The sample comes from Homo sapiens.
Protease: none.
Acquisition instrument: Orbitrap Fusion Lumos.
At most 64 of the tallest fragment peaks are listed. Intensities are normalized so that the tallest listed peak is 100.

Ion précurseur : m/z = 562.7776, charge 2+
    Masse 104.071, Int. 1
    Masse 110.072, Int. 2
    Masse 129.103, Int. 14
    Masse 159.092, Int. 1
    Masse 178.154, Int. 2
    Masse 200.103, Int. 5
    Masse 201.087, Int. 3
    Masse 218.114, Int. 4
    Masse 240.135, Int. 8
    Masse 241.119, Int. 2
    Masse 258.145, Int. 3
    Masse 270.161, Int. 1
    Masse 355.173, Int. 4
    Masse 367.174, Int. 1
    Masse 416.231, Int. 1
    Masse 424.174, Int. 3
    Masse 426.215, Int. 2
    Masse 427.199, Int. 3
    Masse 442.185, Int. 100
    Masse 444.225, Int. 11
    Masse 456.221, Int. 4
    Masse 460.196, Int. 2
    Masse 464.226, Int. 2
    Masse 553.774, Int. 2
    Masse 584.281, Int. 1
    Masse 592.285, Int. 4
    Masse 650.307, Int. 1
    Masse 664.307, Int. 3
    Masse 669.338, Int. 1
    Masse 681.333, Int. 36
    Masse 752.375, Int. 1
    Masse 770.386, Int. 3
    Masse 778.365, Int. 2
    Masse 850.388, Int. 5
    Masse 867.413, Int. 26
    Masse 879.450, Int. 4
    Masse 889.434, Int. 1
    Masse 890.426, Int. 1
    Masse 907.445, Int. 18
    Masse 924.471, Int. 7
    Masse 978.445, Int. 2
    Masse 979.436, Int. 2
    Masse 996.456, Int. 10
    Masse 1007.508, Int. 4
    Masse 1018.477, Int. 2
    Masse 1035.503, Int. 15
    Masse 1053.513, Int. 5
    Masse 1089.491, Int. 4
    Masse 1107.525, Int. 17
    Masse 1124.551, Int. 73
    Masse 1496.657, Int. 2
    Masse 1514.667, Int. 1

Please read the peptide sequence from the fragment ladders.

Neutral precursor mass: 1123.541 Da, from m/z 562.7776 at charge 2+.

Reading from the C-terminal end, the y series starts at water plus a proton (19.018):
y2 218.114: +199.096 = possibly A + Q (order not shown)
y3 355.173: +137.059 = H
y4 456.221: +101.048 = T
y5 584.281: +128.060 = Q
y6 681.333: +97.052 = P
y7 867.413: +186.080 = W
y8 996.456: +129.043 = E
From the final y ion to the full peptide (MH+): 128.09 = K

b ladder from the N-terminus, baseline proton = 1.007:
b2 258.145: +257.138 = possibly E + K, or R + T (order not shown)
b3 444.225: +186.080 = W
b5 669.338: +225.113 = possibly P + Q (order not shown)
b6 770.386: +101.048 = T
b7 907.445: +137.059 = H
b8 1035.503: +128.058 = Q
Interval from the last b ion to the full peptide (MH+ less H2O): 71.03 = A

Matched to KEWPQTHQA, 1123.541 Da calc.

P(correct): 0.99
Peak assignments: 110.072 is immonium H | 159.092 is immonium W | 200.103 is y2-H2O | 201.087 is y2-NH3 | 218.114 is y2 | 240.135 is b2-H2O | 241.119 is b2-NH3 | 258.145 is b2 | 355.173 is y3 | 367.174 is internal QTH | 416.231 is a3 | 426.215 is b3-H2O | 427.199 is b3-NH3 | 444.225 is b3 | 456.221 is y4 | 464.226 is internal PQTH | 553.774 is p-H2O^2 | 584.281 is y5 | 592.285 is internal PQTHQ | 664.307 is y6-NH3 | 669.338 is b5 | 681.333 is y6 | 752.375 is b6-H2O | 770.386 is b6 | 850.388 is y7-NH3 | 867.413 is y7 | 879.450 is a7 | 889.434 is b7-H2O | 890.426 is b7-NH3 | 907.445 is b7 | 978.445 is y8-H2O | 979.436 is y8-NH3 | 996.456 is y8 | 1007.508 is a8 | 1018.477 is b8-NH3 | 1035.503 is b8 | 1124.551 is p